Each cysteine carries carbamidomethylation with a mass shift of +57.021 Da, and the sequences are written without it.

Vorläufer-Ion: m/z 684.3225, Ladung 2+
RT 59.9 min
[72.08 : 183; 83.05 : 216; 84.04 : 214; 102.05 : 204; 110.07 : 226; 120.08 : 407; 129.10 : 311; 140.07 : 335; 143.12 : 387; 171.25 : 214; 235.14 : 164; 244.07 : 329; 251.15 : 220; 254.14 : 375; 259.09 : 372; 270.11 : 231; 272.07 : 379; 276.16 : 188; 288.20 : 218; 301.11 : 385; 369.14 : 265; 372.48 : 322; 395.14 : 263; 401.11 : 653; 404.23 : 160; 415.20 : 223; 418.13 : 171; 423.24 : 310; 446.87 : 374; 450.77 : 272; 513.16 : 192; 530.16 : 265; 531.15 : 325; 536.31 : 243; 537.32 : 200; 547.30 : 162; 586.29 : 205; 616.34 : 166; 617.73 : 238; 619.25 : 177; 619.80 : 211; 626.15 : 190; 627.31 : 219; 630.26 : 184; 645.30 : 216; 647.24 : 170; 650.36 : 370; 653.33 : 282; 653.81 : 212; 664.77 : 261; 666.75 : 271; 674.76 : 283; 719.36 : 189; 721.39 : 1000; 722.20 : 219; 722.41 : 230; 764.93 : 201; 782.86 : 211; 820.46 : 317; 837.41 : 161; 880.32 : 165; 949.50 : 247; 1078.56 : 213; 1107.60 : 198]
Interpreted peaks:
m/z 276.16: y2 +TR
m/z 423.24: y3 +F
m/z 536.31: y4 +L
m/z 650.36: y5 +N
m/z 721.39: y6 +A
m/z 820.46: y7 +V
m/z 949.50: y8 +E
m/z 1078.56: y9 +E
m/z 619.80: y10²⁺ +C
m/z 647.24: b5
m/z 272.07: b2-H2O
m/z 401.11: b3-H2O
m/z 530.16: b4-H2O
m/z 72.08: immonium V
m/z 120.08: immonium F
Peptide candidates:
1. ECEEVANLFTR (confidence 90%)
Modifications: only the fixed ones
Formula: C57H90N16O21S
Theoretical neutral mass: 1366.6187 Da
From protein: mRNA-decapping enzyme-like protein (L484_019175, W9R4Y7)
Position in protein: 122-132
Order taken from the database: T10-R11

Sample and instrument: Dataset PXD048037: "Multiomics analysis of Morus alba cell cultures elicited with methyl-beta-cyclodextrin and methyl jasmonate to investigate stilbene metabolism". Sample source (organism): Morus alba. Sample conditions: material: suspension culture cells; extract: total protein, phenol extraction, tryptic digest. Proteins were digested with trypsin. Acquired on 6550 iFunnel Q-TOF LC/MS with CID.